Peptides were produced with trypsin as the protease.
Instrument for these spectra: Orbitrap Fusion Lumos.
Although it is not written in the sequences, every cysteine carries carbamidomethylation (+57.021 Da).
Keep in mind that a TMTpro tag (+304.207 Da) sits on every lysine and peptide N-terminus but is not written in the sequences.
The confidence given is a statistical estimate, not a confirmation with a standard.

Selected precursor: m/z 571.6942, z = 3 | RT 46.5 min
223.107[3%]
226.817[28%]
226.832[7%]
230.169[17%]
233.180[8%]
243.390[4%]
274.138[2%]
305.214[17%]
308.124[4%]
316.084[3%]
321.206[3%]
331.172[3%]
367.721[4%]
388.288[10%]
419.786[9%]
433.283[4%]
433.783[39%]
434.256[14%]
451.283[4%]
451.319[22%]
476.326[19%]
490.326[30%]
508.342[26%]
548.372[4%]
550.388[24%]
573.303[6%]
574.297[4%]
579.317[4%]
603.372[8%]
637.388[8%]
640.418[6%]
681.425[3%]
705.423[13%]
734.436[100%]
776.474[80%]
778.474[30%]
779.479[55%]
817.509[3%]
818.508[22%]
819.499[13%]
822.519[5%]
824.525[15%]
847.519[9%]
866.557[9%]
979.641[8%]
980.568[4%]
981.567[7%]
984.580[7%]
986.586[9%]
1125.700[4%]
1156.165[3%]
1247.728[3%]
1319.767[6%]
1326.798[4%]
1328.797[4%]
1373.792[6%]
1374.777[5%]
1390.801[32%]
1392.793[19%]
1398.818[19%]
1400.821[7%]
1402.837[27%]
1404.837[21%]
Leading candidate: EKIPEGK
How sure: 99%
Alternatives: none
Chemical formula: C59[13C]21H136N12[15N]6O21
Matched intensity: 33%
Cleavages seen: 6 of 6
Precursor neutral mass: 1712.061 Da
Order taken from the database: none
Identified fragments:
223.107[3%] = ?
226.817[28%] = ?
226.832[7%] = ?
230.169[17%] = ?
233.180[8%] = ?
243.390[4%] = ?
274.138[2%] = ?
305.214[17%] = cleaved tag
308.124[4%] = ?
316.084[3%] = ?
321.206[3%] = ?
331.172[3%] = ?
367.721[4%] = y4^2+
388.288[10%] = ?
419.786[9%] = ?
433.283[4%] = ?
433.783[39%] = b2^2+
434.256[14%] = b1
451.283[4%] = ?
451.319[22%] = y1
476.326[19%] = ?
490.326[30%] = b3^2+
508.342[26%] = y2
548.372[4%] = ?
550.388[24%] = ?
573.303[6%] = ?
574.297[4%] = ?
579.317[4%] = ?
603.372[8%] = b5^2+
637.388[8%] = y3
640.418[6%] = y6^2+
681.425[3%] = ?
705.423[13%] = ?
734.436[100%] = y4
776.474[80%] = ?
778.474[30%] = ?
779.479[55%] = ?
817.509[3%] = ?
818.508[22%] = ?
819.499[13%] = ?
822.519[5%] = ?
824.525[15%] = ?
847.519[9%] = y5
866.557[9%] = b2
979.641[8%] = b3
980.568[4%] = ?
981.567[7%] = ?
984.580[7%] = ?
986.586[9%] = ?
1125.700[4%] = ?
1156.165[3%] = ?
1247.728[3%] = ?
1319.767[6%] = ?
1326.798[4%] = ?
1328.797[4%] = ?
1373.792[6%] = ?
1374.777[5%] = ?
1390.801[32%] = ?
1392.793[19%] = ?
1398.818[19%] = ?
1400.821[7%] = ?
1402.837[27%] = ?
1404.837[21%] = ?